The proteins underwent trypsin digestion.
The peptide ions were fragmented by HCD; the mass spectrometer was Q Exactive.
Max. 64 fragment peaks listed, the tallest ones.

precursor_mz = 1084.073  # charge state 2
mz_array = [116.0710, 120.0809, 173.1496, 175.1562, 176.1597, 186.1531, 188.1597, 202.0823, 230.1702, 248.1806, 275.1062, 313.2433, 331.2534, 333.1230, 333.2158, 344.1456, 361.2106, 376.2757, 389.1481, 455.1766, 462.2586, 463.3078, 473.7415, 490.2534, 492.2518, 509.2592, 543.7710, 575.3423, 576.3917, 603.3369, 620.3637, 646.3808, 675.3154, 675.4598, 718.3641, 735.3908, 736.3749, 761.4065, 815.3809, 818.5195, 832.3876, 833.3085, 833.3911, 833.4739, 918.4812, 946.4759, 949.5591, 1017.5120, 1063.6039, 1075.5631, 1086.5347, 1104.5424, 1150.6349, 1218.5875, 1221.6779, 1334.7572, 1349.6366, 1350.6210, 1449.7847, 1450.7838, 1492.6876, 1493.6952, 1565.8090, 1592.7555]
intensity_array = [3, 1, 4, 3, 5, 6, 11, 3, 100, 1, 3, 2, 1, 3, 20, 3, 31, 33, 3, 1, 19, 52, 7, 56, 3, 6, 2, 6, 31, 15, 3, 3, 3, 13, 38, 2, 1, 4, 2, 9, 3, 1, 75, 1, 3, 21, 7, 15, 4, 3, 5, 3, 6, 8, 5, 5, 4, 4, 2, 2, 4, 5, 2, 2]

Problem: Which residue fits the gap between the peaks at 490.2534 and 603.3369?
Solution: The residue mass of leucine or isoleucine (L/I) is 113.0841, which matches the gap of 113.0835.

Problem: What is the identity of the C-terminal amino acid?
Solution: Residue: lysine (K).

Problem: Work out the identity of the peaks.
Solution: 230.1702 = intact tag, 833.3911 = b5, 490.2534 = b2, 463.3078 = y2, 718.3641 = b4, 376.2757 = y1, 361.2106 = b1, 576.3917 = y3, 946.4759 = b6, 333.2158 = a1, 462.2586 = a2, 1017.5120 = b7, 603.3369 = b3, 675.4598 = y4, 818.5195 = y5, 1218.5875 = b9, 949.5591 = y6, 575.3423 = a3, 1150.6349 = y8, 1334.7572 = y10, 1493.6952 = b11 iso1, 1086.5347 = b8-H2O, 1221.6779 = y9, 1492.6876 = b11, 1349.6366 = b10, 1063.6039 = y7, 202.0823 = SN internal, 389.1481 = NME(me) internal, 1104.5424 = b8, 1075.5631 = precursor-NH3²⁺, 333.1230 = SNM internal, 275.1062 = ME(me) internal, 344.1456 = IDD internal, 918.4812 = a6, 1450.7838 = y11 iso1, 1449.7847 = y11, 815.3809 = b5-H2O

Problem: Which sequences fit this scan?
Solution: (tmt)-MEIDDLASNME(me)VISK(tmt) (90%)

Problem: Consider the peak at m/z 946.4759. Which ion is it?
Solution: The signal at m/z 946.4759 is annotated b6: the first 6 residues (MEIDDL), charge 1+.

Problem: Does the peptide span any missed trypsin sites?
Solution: No, none.

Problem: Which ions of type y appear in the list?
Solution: y1, y2, y3, y4, y5, y6, y7, y8, y9, y10 and y11.

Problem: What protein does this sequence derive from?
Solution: Myosin-1 (Myh1, Q5SX40), residues 1233 to 1247.